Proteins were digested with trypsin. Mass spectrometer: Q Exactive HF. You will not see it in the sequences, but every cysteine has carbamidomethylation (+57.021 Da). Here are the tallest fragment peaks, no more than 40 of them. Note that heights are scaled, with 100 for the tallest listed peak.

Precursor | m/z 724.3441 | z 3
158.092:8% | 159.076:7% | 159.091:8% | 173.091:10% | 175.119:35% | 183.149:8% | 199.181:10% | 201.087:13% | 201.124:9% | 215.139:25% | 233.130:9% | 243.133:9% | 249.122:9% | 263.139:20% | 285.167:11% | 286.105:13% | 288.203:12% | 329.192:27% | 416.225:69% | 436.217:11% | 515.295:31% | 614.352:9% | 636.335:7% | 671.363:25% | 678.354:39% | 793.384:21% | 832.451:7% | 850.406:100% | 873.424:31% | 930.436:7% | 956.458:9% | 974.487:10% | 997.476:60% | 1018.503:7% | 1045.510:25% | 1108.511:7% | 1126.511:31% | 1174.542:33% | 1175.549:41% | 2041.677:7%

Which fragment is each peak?
175.119 -> y1, 329.192 -> y3, 416.225 -> y4, 515.295 -> y5, 678.354 -> y6, 793.384 -> y7, 850.406 -> y8, 997.476 -> y9, 1126.511 -> y10, 285.167 -> b2, 671.363 -> b5, 873.424 -> b7, 1045.510 -> b9, 1174.542 -> b10, 158.092 -> y1-NH3, 1108.511 -> y10-H2O, 956.458 -> b8-H2O, 173.091 -> internal-TA, 201.087 -> internal-AE, 201.124 -> internal-SI, 263.139 -> internal-YV, 159.091 -> Imm-W, 1175.549 -> b10 isotope

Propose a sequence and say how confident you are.
* QRWSISDTAEFGDYVSGPR (secure, 99%)